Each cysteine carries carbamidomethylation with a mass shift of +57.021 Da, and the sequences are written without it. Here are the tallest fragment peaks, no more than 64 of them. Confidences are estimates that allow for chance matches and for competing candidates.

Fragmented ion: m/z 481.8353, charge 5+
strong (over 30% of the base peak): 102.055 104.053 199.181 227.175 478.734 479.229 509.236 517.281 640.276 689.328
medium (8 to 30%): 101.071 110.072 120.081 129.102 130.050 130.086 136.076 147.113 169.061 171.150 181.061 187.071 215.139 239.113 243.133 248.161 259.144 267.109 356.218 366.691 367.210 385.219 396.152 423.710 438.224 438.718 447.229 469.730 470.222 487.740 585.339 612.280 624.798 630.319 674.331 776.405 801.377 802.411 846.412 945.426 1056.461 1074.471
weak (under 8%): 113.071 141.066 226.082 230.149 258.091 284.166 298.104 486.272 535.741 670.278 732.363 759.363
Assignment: LLEGEESRLESGMQNM(ox)SIHTK
P(correct): 0.90
PTMs: oxidation on M16
Calculated mass: 2404.1363 Da
Precursor mass error: +1.6 ppm
Matched intensity: 57%
Backbone bonds with an ion: 9 of 20
Protein's organism: Homo sapiens
Precursor neutral mass: 2404.140 Da
Labelled peaks: {"147.113": "y1", "248.161": "y2", "385.219": "y3", "585.339": "y5", "366.691": "y6 2+", "846.412": "y7", "423.710": "y7 2+", "487.740": "y8 2+", "227.175": "b2", "356.218": "b3", "129.102": "y1-H2O", "130.086": "y1-NH3", "230.149": "y2-H2O", "367.210": "y3-H2O", "284.166": "y5-H2O 2+", "478.734": "y8-H2O 2+", "479.229": "y8-NH3 2+", "945.426": "b17-H2O 2+", "199.181": "a2", "169.061": "int. EG-H2O", "187.071": "int. EG", "215.139": "int. LE-CO", "239.113": "int. HT", "243.133": "int. LE", "101.071": "imm. Q", "102.055": "imm. E", "104.053": "imm. M", "110.072": "imm. H"}

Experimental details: Sample origin: Homo sapiens. Sample conditions: material: colorectal tissue, microdissected cells (FFPE); clinical group: adenoma. Protease: trypsin. The technique used to fragment the peptides was HCD.